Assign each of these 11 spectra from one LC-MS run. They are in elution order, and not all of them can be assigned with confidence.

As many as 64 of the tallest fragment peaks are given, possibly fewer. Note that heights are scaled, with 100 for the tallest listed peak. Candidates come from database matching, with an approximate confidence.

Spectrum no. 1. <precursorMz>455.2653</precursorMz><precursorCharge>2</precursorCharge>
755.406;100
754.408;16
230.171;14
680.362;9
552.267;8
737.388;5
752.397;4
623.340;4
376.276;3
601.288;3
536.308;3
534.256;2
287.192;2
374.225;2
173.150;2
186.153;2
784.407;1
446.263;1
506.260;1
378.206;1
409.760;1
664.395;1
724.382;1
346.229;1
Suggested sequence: unidentified

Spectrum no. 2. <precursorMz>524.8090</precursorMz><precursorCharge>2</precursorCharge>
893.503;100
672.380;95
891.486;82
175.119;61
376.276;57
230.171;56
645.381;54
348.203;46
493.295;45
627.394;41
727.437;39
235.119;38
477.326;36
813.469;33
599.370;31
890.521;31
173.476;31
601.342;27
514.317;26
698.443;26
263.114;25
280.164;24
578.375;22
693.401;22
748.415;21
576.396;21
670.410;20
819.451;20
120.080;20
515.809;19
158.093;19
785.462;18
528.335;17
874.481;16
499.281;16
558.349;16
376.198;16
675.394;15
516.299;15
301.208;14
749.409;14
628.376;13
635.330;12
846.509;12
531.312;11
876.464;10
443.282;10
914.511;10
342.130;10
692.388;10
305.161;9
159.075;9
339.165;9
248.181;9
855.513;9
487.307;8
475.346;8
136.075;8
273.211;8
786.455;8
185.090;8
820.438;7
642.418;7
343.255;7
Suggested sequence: [TMT6plex]-AAVQAGFR
Estimated confidence: 0.55
Other contenders: anything else (prob. 0.45)
Fragment ions: [(175.119, "y(1)"), (230.171, "cleaved tag"), (727.437, "b(6)"), (599.370, "b(4)"), (748.415, "y(7)"), (670.410, "b(5)"), (120.080, "immonium F"), (515.809, "prec-H2O++"), (158.093, "y(1)-NH3"), (874.481, "b(7)"), (516.299, "prec-NH3++"), (301.208, "b(1)"), (846.509, "a(7)"), (305.161, "y(2)-NH3"), (273.211, "a(1)"), (642.418, "a(5)")]

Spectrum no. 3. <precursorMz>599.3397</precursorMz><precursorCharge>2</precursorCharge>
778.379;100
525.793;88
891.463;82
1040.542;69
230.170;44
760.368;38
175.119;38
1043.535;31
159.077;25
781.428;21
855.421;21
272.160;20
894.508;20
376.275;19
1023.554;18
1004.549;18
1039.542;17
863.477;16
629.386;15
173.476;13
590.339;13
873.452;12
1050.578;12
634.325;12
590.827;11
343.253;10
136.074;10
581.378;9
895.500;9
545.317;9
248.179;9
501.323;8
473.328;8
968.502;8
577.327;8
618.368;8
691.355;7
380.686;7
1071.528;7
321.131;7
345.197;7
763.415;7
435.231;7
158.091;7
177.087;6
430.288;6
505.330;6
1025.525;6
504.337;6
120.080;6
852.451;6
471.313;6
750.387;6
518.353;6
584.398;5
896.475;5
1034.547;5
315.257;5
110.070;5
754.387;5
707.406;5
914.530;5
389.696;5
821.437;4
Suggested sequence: [TMT6plex]-LTSSYLER
Estimated confidence: 0.85
Other contenders: anything else (prob. 0.15)
Calculated mass: 1196.6604 Da; Precursor mass error: +3.7 ppm; Explained intensity: 21%; Stretches of unproven order: T2-S4
Fragment ions: [(230.170, "cleaved tag"), (175.119, "y(1)"), (781.428, "b(5)"), (855.421, "y(7)"), (894.508, "b(6)"), (1023.554, "b(7)"), (590.827, "prec-NH3++"), (343.253, "b(1)"), (136.074, "immonium Y"), (618.368, "b(4)"), (763.415, "b(5)-H2O"), (158.091, "y(1)-NH3"), (315.257, "a(1)")]

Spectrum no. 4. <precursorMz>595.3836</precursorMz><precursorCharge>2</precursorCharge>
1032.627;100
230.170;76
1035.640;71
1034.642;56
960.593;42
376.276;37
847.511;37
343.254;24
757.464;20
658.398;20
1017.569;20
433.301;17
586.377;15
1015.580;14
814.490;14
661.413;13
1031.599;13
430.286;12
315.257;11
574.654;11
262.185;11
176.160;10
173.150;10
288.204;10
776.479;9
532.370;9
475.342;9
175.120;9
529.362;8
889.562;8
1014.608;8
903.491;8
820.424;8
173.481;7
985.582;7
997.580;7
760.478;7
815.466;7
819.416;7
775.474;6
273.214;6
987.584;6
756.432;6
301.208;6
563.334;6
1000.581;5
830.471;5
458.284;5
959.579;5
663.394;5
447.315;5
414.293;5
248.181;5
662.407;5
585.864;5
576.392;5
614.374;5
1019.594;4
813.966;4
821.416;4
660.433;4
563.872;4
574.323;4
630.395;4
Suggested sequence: [TMT6plex]-LSVEVGK[TMT6plex]
Estimated confidence: 0.90
Calculated mass: 1188.7484 Da; Precursor mass error: +3.6 ppm; Explained intensity: 36%; Stretches of unproven order: none
Fragment ions: [(230.170, "cleaved tag"), (376.276, "y(1)"), (847.511, "y(6)"), (343.254, "b(1)"), (757.464, "b(5)"), (658.398, "b(4)"), (433.301, "y(2)"), (586.377, "prec-H2O++"), (814.490, "b(6)"), (661.413, "y(4)"), (430.286, "b(2)"), (315.257, "a(1)"), (532.370, "y(3)"), (529.362, "b(3)"), (760.478, "y(5)"), (830.471, "y(6)-NH3")]

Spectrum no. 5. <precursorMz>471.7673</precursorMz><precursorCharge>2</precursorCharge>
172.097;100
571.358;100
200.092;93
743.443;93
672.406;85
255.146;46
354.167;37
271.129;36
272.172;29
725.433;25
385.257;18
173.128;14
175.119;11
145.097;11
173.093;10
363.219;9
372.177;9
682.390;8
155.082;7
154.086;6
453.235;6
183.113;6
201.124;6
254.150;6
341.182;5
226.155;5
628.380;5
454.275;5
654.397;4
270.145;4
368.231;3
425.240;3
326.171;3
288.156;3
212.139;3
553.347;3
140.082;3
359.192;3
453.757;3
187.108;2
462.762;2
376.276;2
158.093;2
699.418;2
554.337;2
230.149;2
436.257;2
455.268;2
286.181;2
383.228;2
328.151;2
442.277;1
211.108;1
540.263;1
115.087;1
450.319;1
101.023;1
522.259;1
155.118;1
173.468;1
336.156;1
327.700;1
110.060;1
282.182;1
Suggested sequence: no confident match

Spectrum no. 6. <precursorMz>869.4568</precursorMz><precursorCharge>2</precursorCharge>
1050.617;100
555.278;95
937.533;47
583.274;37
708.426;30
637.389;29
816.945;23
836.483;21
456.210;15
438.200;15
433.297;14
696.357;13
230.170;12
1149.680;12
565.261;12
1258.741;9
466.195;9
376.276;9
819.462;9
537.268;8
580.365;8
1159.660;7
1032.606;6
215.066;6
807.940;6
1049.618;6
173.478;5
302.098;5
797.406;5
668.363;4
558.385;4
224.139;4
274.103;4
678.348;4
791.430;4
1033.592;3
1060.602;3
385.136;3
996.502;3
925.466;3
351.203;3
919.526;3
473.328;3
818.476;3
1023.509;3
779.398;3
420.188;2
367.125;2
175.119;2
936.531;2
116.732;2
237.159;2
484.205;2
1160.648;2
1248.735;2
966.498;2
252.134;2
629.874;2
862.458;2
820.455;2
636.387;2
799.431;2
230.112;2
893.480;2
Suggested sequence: not identified

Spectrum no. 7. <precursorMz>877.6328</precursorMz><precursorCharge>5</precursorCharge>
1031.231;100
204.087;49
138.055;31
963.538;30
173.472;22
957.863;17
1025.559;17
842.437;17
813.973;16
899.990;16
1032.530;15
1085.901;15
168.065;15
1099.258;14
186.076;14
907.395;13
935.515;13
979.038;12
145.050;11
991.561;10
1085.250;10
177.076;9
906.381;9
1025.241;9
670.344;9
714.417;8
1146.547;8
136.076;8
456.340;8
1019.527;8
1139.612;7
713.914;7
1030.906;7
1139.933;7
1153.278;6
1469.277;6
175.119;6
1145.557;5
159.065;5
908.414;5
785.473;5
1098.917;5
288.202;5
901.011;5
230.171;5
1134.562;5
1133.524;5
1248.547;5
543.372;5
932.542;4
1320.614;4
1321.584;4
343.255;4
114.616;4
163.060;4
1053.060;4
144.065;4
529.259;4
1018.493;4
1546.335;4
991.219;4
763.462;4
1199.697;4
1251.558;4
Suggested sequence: none found

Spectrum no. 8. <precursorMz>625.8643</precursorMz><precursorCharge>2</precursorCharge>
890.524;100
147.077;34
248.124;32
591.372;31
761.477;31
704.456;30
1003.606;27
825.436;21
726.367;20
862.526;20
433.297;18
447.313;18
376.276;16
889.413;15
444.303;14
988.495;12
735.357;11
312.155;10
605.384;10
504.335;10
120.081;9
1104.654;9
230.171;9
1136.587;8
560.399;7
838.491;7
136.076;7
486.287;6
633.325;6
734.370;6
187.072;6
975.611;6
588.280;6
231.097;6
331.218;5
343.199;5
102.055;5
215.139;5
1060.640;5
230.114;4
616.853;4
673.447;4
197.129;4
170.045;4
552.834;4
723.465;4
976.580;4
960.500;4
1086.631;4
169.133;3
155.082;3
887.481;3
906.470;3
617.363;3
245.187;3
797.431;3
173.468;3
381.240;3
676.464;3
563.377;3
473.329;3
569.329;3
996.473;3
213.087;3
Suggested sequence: [TMT6plex]-TIFLGELTQ
Estimated confidence: 0.98
Calculated mass: 1249.7121 Da; Precursor mass error: +1.6 ppm; Explained intensity: 58%; Stretches of unproven order: none
Fragment ions: [(890.524, "b(6)"), (147.077, "y(1)"), (248.124, "y(2)"), (591.372, "b(3)"), (761.477, "b(5)"), (704.456, "b(4)"), (1003.606, "b(7)"), (862.526, "a(6)"), (444.303, "b(2)"), (120.081, "immonium F"), (1104.654, "b(8)"), (230.171, "cleaved tag"), (187.072, "int. GE"), (975.611, "a(7)"), (231.097, "y(2)-NH3"), (331.218, "b(1)"), (343.199, "y(3)-H2O"), (102.055, "immonium E"), (215.139, "int. LT"), (230.114, "y(2)-H2O"), (616.853, "prec-H2O++"), (197.129, "int. LT-H2O"), (676.464, "a(4)"), (563.377, "a(3)")]

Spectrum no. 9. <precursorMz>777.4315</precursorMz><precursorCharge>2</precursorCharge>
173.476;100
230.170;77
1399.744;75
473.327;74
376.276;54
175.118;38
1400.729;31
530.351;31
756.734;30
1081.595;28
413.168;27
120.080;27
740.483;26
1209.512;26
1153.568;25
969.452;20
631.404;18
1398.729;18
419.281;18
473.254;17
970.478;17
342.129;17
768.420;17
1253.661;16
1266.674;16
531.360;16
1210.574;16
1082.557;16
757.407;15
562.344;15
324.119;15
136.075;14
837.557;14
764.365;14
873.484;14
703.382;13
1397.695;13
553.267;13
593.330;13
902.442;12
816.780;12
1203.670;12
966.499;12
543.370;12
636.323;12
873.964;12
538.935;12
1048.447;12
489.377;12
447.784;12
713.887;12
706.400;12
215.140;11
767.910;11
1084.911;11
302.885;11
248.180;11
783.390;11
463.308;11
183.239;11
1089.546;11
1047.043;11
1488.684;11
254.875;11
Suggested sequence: [TMT6plex]-AGDYFGELALLR
Estimated confidence: 0.95
Calculated mass: 1552.8452 Da; Precursor mass error: +2.1 ppm; Explained intensity: 25%; Stretches of unproven order: G2-D3, G6-E7
Fragment ions: [(230.170, "cleaved tag"), (175.118, "y(1)"), (1081.595, "y(9)"), (120.080, "immonium F"), (1153.568, "b(9)"), (969.452, "b(7)"), (473.254, "b(3)"), (768.420, "prec-H2O++"), (1253.661, "y(11)"), (1266.674, "b(10)"), (1082.557, "b(8)"), (136.075, "immonium Y"), (636.323, "b(4)"), (783.390, "b(5)")]

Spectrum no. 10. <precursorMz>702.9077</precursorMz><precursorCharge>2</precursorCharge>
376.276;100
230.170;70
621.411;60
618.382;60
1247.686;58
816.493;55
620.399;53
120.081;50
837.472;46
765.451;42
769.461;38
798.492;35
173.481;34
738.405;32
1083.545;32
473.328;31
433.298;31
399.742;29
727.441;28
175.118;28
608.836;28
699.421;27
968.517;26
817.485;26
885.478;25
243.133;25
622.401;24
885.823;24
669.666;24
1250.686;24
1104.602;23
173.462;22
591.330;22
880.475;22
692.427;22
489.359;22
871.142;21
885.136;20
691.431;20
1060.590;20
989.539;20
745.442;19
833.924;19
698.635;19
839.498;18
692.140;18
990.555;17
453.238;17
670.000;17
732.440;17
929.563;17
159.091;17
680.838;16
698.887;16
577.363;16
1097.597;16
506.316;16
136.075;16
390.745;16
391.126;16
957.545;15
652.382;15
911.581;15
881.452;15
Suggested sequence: [TMT6plex]-AFAVLEEAIGR
Estimated confidence: 0.65
Other contenders: anything else (prob. 0.35)
Fragment ions: [(230.170, "cleaved tag"), (618.382, "b(4)"), (120.081, "immonium F"), (175.118, "y(1)"), (1104.602, "y(10)"), (1060.590, "b(8)"), (989.539, "b(7)"), (957.545, "y(9)")]

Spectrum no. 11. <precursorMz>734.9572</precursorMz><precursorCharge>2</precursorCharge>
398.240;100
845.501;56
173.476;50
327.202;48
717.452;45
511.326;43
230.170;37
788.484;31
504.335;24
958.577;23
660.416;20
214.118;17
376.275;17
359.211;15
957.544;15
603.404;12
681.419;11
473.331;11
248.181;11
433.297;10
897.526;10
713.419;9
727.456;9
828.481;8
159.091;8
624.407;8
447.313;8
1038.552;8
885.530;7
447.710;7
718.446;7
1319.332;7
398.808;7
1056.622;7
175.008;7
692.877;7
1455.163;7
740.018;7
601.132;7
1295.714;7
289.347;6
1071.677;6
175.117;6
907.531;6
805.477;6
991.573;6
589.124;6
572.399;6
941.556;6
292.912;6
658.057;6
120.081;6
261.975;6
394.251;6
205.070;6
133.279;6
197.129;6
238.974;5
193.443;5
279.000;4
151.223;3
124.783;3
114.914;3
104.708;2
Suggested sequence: no confident match

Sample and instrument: The sample comes from Chlamydomonas reinhardtii. Sample details: material: extracellular vesicles from culture medium. Enzyme used for proteolysis: trypsin. MS instrument: Orbitrap Fusion | fragmentation: HCD.